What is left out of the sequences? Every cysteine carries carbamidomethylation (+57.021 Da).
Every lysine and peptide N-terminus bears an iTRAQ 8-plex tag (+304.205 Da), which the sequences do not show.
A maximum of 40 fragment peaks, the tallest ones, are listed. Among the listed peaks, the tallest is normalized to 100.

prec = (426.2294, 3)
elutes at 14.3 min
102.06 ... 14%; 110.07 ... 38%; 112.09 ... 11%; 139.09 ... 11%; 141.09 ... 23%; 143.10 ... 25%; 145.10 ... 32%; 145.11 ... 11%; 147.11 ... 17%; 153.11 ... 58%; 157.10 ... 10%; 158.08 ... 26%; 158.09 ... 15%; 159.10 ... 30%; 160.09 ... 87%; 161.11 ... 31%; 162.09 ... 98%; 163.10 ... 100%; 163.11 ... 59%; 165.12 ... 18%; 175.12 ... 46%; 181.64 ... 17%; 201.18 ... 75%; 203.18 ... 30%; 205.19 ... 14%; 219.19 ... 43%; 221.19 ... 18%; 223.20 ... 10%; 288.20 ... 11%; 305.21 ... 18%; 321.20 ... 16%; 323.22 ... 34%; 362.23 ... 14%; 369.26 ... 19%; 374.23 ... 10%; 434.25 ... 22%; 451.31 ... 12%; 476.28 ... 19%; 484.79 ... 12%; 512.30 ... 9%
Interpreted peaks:
ion	m/z
y1 +R	175.12
y2 +L	288.20
y4 +SH	512.30
b1 +E	434.25
y1-NH3	158.09
immonium E	102.06
immonium H	110.07
immonium R-NH3	112.09
Sequence: EETTSHLR (prob. 0.90)
PTMs: only the fixed ones
Calculated mass: 1275.6726 Da
Matched intensity: 14%
Order taken from the database: E2-T4, S5-H6

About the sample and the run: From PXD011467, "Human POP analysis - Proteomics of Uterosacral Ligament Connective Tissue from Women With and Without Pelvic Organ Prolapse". The sample was sourced from Homo sapiens. Recorded for this sample: material: uterosacral ligament connective tissue. Enzyme: trypsin. Acquisition was done on Q Exactive.